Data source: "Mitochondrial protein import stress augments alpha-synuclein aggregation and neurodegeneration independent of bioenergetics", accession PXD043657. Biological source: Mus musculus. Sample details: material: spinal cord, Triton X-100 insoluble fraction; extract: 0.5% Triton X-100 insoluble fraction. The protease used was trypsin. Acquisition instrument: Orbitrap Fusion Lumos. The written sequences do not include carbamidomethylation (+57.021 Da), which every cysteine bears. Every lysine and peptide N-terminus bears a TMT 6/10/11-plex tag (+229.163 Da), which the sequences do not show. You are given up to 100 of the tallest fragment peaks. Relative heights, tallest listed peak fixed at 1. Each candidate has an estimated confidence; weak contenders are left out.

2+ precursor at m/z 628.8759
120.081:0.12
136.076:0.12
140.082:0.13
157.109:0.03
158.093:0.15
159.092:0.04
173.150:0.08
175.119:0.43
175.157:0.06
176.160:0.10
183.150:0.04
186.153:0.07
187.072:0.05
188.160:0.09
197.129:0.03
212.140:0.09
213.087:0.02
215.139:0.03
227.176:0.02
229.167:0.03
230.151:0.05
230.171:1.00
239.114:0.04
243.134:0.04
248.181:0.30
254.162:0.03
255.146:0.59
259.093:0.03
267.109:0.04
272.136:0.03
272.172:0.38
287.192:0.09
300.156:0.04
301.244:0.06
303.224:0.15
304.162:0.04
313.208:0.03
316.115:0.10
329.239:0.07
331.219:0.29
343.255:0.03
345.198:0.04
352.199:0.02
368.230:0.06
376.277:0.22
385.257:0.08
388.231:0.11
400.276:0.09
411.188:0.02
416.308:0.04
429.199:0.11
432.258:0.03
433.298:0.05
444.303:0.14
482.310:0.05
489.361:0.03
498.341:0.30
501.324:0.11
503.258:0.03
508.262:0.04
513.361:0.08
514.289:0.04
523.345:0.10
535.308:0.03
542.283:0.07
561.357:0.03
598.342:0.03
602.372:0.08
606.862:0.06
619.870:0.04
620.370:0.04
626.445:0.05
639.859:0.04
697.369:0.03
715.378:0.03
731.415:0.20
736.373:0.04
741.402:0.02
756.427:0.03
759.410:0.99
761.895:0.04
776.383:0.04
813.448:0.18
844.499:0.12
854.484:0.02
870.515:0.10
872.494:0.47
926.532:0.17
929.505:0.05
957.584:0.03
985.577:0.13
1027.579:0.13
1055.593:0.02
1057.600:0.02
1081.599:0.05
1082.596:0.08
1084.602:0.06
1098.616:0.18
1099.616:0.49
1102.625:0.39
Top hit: TLGEELLPR (very high)
Modifications: only the fixed ones
Formula: C53[13C]4H98N13[15N]O17
Calculated monoisotopic mass: 1255.7339 Da
Precursor mass error: +2.7 ppm
Cleavages seen: 7 of 8
Fragment annotation: 175.119 [y1] | 272.172 [y2] | 385.257 [y3] | 498.341 [y4] | 756.427 [y6] | 813.448 [y7] | 926.532 [y8] | 331.219 [b1] | 444.303 [b2] | 501.324 [b3] | 759.410 [b5] | 872.494 [b6] | 985.577 [b7] | 157.109 [y1-H2O] | 158.093 [y1-NH3] | 254.162 [y2-H2O] | 255.146 [y2-NH3] | 368.230 [y3-NH3] | 741.402 [b5-H2O] | 854.484 [b6-H2O] | 303.224 [a1] | 416.308 [a2] | 731.415 [a5] | 844.499 [a6] | 957.584 [a7] | 619.870 [precursor-H2O++] | 187.072 [internal-GE] | 215.139 [internal-EL-CO] | 227.176 [internal-LL] | 243.134 [internal-EL] | 259.093 [internal-EE] | 300.156 [internal-LGE] | 316.115 [internal-GEE] | 429.199 [internal-LGEE] | 230.171 [cleaved tag] | 620.370 [precursor-H2O++ M+1]